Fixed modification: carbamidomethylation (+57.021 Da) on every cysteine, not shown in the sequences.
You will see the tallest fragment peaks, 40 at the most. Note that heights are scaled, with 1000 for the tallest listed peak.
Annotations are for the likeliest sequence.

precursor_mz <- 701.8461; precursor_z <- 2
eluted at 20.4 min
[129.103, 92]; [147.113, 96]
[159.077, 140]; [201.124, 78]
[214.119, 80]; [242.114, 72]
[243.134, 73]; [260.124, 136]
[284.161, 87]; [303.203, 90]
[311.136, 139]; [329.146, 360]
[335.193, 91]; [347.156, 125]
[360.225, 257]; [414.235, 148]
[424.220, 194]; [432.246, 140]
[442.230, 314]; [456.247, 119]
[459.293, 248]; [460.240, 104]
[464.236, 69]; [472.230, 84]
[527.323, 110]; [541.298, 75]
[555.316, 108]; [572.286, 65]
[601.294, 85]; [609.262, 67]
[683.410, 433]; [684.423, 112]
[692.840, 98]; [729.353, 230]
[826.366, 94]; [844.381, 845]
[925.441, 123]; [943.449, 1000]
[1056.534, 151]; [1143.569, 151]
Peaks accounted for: y(9) at 943.45; y(8) at 844.38; b(4)-H2O at 329.15; b(5)-H2O at 442.23; y(7) at 729.35; y(11) at 1143.57; y(10) at 1056.53; a(5) at 432.25; b(2) at 159.08; b(3) at 260.12; b(4) at 347.16; y(9)-H2O at 925.44; b(5) at 460.24; parent-H2O++ at 692.84; y(1) at 147.11; y(8)-H2O at 826.37; y(1)-H2O at 129.10; y(3) at 335.19; y(5) at 601.29; y(9)++ at 472.23; SI internal at 201.12; b(6)-H2O at 541.30; b(3)-H2O at 242.11; y(4) at 464.24; y(11)++ at 572.29
First choice: TGTSIVN(deam)GAHETSK
Confidence: 0.99
Runners-up: nothing close
Mods: deamidation on N7; Formula: C57H95N17O24; Calculated monoisotopic mass: 1401.6736 Da; Precursor error: +2.9 ppm; Share of listed intensity explained: 68%; Bonds covered: 10 of 13; From protein: W2 domain-containing protein (AXG93_685s1060, A0A176WF14); Residues: 211-224; Precursor neutral mass: 1401.678 Da; Residues the ladder does not order: T1-G2, G8-A9, T12-S13

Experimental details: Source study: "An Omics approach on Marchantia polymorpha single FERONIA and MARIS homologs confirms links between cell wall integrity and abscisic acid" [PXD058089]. The specimen is from Marchantia polymorpha. Sample details: run type: fraction series; material: thallus with rhizoids; pooled conditions: Tak-1, Tak-2, Mpfer-1, Mpmri-1; extract: strong cation exchange fractionation; fraction: SCX fraction 5. Proteins were cut into peptides with trypsin. Fragmentation by HCD; spectra measured on Q Exactive Plus.